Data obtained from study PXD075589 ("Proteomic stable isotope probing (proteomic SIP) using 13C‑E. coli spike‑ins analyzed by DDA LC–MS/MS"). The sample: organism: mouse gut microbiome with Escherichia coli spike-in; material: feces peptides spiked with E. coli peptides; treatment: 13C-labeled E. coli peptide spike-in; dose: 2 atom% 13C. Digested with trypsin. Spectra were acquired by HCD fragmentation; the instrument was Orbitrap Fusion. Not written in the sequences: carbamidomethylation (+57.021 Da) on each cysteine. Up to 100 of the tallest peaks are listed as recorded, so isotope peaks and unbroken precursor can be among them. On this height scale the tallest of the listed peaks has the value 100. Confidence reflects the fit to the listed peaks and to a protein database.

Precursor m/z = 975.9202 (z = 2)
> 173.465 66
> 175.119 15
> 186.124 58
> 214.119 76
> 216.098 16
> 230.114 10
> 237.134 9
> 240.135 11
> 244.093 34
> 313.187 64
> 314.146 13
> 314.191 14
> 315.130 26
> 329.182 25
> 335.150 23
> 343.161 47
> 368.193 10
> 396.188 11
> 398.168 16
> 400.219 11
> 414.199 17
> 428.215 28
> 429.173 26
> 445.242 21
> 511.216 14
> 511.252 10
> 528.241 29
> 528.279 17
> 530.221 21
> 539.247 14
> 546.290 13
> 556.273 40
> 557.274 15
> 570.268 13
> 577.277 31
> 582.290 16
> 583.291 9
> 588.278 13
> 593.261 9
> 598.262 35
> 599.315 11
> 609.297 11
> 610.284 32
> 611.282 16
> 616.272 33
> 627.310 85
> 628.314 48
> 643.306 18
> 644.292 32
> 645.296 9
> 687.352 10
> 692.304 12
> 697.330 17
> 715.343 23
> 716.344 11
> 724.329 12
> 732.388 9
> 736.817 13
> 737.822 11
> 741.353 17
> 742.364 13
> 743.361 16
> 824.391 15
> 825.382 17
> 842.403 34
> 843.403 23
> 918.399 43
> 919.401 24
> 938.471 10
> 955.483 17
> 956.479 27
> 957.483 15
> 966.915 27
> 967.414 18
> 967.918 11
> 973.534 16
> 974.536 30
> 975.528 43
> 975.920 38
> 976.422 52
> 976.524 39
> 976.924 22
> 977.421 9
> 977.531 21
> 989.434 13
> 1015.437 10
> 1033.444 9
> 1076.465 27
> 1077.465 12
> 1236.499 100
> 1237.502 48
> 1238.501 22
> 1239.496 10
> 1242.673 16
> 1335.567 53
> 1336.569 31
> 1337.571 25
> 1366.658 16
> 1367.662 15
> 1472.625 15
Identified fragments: 175.119 (y1); 335.150 (y2); 530.221 (y9-NH3²⁺); 577.277 (y4); 588.278 (a5); 598.262 (b5-H2O); 616.272 (b5); 692.304 (y5); 697.330 (b6-H2O); 715.343 (b6); 716.344 (b6+i); 736.817 (y12²⁺); 918.399 (y7); 919.401 (y7+i); 966.915 (precursor-H2O²⁺); 967.414 (precursor-H2O²⁺+i); 967.918 (precursor-H2O²⁺+2i); 975.920 (precursor²⁺); 976.422 (precursor²⁺+i); 976.924 (precursor²⁺+2i); 977.421 (precursor²⁺+3i); 989.434 (y8); 1015.437 (b9-H2O); 1033.444 (b9); 1076.465 (y9); 1077.465 (y9+i); 1236.499 (y10); 1237.502 (y10+i); 1238.501 (y10+2i); 1239.496 (y10+3i); 1335.567 (y11); 1336.569 (y11+i); 1337.571 (y11+2i); 1472.625 (y12)
Hits:
#1 ETFTHVCSAPEDIECR (very strong, 99%)
Explained intensity: 36%; Cleavages seen: 10 of 15; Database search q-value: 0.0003; Precursor neutral mass: 1949.826 Da